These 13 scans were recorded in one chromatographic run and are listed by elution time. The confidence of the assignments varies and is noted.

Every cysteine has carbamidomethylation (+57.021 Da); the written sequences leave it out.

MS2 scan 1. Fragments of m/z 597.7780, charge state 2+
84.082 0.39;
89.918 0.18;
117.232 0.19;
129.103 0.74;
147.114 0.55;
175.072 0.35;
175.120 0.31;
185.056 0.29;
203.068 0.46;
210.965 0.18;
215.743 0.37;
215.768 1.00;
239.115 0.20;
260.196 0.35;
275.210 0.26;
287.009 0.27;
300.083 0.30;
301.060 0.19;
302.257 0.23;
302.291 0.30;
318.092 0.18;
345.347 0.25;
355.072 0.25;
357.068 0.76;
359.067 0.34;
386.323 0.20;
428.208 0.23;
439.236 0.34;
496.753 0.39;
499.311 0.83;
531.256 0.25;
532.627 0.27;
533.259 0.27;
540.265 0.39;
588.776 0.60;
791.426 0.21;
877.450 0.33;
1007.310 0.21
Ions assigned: no ion series assigned
Proposed peptides: unidentified

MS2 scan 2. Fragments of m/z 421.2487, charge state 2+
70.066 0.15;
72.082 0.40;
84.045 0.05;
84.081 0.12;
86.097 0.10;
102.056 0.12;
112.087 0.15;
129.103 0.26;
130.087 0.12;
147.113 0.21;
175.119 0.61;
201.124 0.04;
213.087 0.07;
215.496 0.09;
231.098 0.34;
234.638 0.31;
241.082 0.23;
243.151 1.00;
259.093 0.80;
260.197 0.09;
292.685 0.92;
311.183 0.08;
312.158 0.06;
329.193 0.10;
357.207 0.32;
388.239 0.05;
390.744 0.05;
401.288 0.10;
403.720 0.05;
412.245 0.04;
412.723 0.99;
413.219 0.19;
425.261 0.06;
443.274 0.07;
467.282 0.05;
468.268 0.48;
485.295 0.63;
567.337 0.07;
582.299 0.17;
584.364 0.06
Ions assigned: no ion series assigned
Proposed peptides: none found

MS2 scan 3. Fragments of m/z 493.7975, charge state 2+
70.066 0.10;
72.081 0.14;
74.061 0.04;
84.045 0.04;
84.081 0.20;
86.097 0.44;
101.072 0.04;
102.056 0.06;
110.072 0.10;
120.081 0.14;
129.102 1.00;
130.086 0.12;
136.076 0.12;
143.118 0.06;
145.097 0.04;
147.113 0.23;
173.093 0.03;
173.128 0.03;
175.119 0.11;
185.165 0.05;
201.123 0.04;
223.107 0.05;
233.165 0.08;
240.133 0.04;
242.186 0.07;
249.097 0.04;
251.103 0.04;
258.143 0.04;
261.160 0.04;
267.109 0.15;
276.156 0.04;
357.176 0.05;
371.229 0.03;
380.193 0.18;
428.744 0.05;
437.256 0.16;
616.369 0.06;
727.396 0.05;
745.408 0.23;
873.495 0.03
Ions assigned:
84.045	imm. E-18
84.081	imm. K-17
86.097	imm. L/I
102.056	imm. E
129.102	y1-18
130.086	y1-17
147.113	y1
242.186	b2
357.176	LEN internal
371.229	b3
616.369	y5
727.396	b6
745.408	y6
Proposed peptides: {"KLELENLK": "likely"}

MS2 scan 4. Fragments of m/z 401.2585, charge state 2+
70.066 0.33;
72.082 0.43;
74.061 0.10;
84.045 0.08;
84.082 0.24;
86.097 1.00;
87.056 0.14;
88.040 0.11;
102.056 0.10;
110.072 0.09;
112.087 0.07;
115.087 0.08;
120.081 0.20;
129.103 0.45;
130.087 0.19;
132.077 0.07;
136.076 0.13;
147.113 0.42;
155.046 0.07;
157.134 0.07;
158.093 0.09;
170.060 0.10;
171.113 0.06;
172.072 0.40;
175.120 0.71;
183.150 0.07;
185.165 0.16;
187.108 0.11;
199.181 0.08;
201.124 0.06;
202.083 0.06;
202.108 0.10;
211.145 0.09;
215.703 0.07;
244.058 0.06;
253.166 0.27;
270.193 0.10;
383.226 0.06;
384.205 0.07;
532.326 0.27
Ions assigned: no ion series assigned
Proposed peptides: unidentified

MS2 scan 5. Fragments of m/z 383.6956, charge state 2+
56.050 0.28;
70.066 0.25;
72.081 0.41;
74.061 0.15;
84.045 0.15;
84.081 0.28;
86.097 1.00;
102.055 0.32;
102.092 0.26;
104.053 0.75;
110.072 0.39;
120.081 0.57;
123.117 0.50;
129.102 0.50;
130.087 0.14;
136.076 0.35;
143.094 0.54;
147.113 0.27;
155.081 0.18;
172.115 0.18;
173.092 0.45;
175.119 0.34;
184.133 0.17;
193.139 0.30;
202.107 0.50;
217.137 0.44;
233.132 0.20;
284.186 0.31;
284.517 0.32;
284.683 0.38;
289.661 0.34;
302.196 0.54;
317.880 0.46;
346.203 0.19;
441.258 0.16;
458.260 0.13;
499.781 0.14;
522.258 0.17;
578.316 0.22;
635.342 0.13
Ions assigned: no ion series assigned
Proposed peptides: no peptide assigned

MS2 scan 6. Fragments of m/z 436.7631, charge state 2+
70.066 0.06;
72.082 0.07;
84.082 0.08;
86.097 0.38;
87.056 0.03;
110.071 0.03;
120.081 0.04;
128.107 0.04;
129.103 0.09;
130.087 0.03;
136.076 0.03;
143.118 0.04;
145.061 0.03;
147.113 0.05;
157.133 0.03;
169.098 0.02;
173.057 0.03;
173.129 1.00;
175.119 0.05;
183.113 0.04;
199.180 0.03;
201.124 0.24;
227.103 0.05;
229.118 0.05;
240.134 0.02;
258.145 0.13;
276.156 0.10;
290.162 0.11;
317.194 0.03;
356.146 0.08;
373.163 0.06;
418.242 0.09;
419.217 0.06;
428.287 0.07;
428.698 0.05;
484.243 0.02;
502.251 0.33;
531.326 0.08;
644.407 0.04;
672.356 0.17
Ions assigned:
72.082	imm. V
86.097	imm. L/I
175.119	y1
201.124	a2
229.118	b2
317.194	y3
418.242	y4
531.326	y5
644.407	y6
Proposed peptides: {"EVILTAAR": "likely", "DLILATAR": "long shot"}

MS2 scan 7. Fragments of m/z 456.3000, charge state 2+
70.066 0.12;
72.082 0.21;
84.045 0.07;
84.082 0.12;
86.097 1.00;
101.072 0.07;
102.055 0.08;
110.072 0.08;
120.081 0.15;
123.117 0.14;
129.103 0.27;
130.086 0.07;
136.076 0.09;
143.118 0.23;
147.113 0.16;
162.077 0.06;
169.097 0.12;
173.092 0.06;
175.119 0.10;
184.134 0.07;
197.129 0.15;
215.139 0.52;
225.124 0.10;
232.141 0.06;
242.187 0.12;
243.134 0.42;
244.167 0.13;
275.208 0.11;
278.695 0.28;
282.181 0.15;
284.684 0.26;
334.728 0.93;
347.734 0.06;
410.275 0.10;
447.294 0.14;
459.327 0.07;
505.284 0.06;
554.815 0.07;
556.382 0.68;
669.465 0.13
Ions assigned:
70.066	imm. P
84.045	imm. E-18
84.082	imm. K-17
86.097	imm. L/I
102.055	a1
129.103	y1-18
130.086	y1-17
147.113	y1
169.097	PA internal
215.139	a2
225.124	b2-18
242.187	LK internal
243.134	b2
275.208	y2
278.695	y5^2+
282.181	LPA internal
410.275	PALK internal
447.294	precursor-18^2+
459.327	y4
556.382	y5
669.465	y6
Proposed peptides: {"ELLPALKK": "very likely"}
Mass error: +0.3 ppm | Matched intensity: 62% | Backbone bonds with an ion: 5 of 7

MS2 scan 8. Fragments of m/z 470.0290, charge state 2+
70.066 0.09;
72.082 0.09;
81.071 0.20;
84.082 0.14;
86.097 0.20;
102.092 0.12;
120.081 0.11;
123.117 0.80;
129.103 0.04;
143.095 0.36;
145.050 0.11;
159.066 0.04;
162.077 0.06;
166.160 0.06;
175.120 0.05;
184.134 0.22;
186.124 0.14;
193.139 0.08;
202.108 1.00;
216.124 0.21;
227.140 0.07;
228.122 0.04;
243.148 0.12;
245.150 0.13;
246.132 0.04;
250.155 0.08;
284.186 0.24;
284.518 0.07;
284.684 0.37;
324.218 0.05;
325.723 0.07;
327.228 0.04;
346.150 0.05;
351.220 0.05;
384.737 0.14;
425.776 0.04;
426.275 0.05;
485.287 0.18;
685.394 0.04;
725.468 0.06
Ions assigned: no ion series assigned
Proposed peptides: unknown

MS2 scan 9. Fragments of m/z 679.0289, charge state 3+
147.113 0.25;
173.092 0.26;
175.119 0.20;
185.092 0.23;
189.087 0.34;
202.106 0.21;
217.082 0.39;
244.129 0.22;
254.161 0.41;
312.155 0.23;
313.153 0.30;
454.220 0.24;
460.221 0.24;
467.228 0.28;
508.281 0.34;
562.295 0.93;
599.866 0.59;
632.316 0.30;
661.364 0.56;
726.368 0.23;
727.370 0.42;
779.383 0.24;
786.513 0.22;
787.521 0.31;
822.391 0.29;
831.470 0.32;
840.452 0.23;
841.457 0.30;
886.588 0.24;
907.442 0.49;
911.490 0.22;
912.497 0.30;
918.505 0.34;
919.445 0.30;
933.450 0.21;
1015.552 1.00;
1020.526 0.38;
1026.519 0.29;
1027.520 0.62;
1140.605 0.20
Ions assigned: no ion series assigned
Proposed peptides: unknown

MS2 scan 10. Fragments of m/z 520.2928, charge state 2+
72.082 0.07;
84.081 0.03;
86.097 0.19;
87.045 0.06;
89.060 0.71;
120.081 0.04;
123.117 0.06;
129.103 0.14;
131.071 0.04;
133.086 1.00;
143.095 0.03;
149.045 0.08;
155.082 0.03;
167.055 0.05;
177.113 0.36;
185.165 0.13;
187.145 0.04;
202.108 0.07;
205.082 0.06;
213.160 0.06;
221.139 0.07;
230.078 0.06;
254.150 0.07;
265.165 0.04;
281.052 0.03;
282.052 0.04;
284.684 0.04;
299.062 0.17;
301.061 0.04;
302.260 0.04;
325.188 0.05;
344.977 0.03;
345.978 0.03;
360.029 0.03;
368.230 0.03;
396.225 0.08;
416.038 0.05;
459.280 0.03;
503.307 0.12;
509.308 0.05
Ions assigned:
72.082	imm. V
86.097	imm. L/I
185.165	a2
205.082	y2
213.160	b2
Proposed peptides: {"VLPGVAALNDA": "long shot"}

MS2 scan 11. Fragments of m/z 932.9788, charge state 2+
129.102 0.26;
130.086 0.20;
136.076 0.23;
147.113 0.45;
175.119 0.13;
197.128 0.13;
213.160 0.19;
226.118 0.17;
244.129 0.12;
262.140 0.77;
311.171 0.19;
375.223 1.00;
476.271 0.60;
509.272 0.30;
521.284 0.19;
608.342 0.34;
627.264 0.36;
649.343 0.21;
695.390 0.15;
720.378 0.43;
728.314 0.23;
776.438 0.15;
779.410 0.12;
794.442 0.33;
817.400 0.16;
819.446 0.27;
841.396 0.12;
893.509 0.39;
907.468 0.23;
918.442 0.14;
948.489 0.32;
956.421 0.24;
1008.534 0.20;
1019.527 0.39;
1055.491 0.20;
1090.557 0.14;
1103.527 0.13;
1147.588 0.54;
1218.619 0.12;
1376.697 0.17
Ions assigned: no ion series assigned
Proposed peptides: no confident match

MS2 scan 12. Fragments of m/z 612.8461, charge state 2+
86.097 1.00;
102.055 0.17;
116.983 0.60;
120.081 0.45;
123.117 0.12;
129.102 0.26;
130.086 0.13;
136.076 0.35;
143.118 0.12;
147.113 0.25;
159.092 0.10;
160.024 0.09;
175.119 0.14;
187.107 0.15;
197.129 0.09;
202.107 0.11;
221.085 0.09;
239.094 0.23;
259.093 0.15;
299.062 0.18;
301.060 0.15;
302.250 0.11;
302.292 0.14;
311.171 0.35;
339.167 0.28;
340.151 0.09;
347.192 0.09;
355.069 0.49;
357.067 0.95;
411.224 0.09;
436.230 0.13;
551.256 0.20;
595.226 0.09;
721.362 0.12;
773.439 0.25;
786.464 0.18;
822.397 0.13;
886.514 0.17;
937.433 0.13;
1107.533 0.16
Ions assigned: no ion series assigned
Proposed peptides: unidentified

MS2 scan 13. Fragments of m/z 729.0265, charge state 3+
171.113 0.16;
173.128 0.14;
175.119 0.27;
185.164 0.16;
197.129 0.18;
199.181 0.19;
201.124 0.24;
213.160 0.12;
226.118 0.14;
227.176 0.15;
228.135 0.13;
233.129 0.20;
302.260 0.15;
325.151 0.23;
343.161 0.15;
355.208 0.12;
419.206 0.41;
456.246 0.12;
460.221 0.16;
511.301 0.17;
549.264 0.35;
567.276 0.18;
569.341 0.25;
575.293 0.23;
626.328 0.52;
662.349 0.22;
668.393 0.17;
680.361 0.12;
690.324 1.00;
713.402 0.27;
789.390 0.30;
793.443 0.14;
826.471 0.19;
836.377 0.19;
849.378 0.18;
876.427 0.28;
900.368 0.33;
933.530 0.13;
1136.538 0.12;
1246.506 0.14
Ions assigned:
171.113	b2
713.402	b8
826.471	b9
836.377	y7-64
900.368	y7
1246.506	y10
Proposed peptides: {"IGFAGPAVILNTMFEM(+15.99)DQSK": "toss-up"}

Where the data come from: The sample was prepared from Ectocarpus siliculosus. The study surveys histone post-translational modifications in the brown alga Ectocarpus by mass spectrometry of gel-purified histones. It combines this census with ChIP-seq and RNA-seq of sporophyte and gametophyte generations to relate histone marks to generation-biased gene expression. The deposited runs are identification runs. Sample conditions: strain: Ec32; material: histones from isolated nuclei; extract: acid-extracted histones, SDS-PAGE gel band, protease digest. Digested with trypsin. The fragmentation method was HCD, and the measurements were made on Q Exactive HF-X.